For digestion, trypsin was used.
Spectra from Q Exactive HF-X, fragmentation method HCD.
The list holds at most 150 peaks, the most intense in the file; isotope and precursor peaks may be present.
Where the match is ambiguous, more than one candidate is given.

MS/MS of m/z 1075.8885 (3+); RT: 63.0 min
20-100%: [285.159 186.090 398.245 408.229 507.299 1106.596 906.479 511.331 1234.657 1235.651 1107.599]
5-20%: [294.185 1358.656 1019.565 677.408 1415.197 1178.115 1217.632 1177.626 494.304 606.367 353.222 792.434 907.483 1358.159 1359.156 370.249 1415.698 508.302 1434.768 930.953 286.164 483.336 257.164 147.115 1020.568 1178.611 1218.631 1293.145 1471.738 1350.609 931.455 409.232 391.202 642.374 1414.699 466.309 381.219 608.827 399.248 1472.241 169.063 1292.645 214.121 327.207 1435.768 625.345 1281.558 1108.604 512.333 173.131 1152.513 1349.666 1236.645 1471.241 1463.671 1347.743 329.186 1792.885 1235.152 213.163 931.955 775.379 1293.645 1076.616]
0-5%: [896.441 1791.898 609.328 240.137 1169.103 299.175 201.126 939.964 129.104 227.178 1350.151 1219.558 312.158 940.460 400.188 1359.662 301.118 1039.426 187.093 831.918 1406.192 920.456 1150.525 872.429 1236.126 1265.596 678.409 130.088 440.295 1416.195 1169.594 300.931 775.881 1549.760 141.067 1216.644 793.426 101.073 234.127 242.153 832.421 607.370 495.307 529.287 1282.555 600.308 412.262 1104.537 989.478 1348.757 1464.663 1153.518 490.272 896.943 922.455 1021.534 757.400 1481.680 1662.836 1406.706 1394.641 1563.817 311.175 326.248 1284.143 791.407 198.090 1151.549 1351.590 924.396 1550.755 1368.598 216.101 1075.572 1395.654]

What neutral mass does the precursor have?
M = (m/z − 1.00728) × 3 = 3224.644 Da.

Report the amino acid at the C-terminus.
K, that is, lysine.

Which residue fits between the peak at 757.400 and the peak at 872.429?
The separation is 115.029, consistent with aspartate (D) at residue mass 115.027.

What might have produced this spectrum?
ANVLLMDDPTNHLDLESIQSLNDAVVNFK [very strong, 99%]

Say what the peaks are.
b3 285.159; b2 186.090; b4 398.245; y3 408.229; y4 507.299; y10 1106.596; y8 906.479; b5 511.331; y11 1234.657; y11 13C 1235.651; y10 13C 1107.599; y2 294.185; y24^2 13C 1358.656; y9 1019.565; y6 677.408; y25^2 13C 1415.197; y11-17 1217.632; y21^2 1177.626; b5-17 494.304; y5 606.367; y7 792.434; y8 13C 907.483; y24^2 1358.159; y24^2 13C2 1359.156; a4 370.249; y25^2 13C2 1415.698; y4 13C 508.302; y13 1434.768; b17-18^2 930.953; b3 13C 286.164; a5 483.336; a3 257.164; y1 147.115; y9 13C 1020.568; y11-17 13C 1218.631; y23^2 13C 1293.145; y26^2 13C 1471.738; b17-18^2 13C 931.455; y3 13C 409.232; y3-17 391.202; b6 642.374; y25^2 1414.699; b4-17 381.219; y11-18^2 608.827; b4 13C 399.248; y26^2 13C2 1472.241; b2-17 169.063; y23^2 1292.645; internal NV 214.121; internal NVL 327.207; y13 13C 1435.768; b6-17 625.345; y10 13C2 1108.604; b5 13C 512.333; internal SI-28 173.131; y11 13C2 1236.645; y26^2 1471.241; y12 1347.743; internal SIQ 329.186; internal VL 213.163; b17-18^2 13C2 931.955; b14^2 775.379; y23^2 13C2 1293.645; b16^2 896.441; y11-18^2 13C 609.328; y21-17^2 1169.103; internal SI 201.126; b17^2 939.964; y1-18 129.104; internal LL 227.178; b17^2 13C 940.460; internal NDAV 400.188; y24^2 13C3 1359.662; internal NDA 301.118; b2 13C 187.093; b15^2 831.918; y25-17^2 1406.192; b8 872.429; y6 13C 678.409; y1-17 130.088; internal NVLL 440.295; y25^2 13C3 1416.195; b14^2 13C 775.881; b14 1549.760; y11-18 1216.644; imm Q 101.073; internal IQ 242.153; b15^2 13C 832.421; y5 13C 607.370; b5-17 13C 495.307; y12 13C 1348.757; y4-17 490.272; b16^2 13C 896.943; y18^2 1021.534; b7 757.400; b15 1662.836; y14 1563.817; internal SIQ-18 311.175; internal VLL 326.248; y23-17^2 1284.143; internal TN-18 198.090; b14 13C 1550.755; internal TN 216.101

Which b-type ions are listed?
b2, b3, b4, b5, b6, b7, b8, b14, b15, b16 and b17.

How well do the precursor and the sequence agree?
The mass error is +12.8 ppm, as the calculated m/z is 1075.8747.

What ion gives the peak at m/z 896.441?
Ion: b16^2. m/z: 896.441. Corresponds to the first 16 residues (ANVLLMDDPTNHLDLE), charge 2+.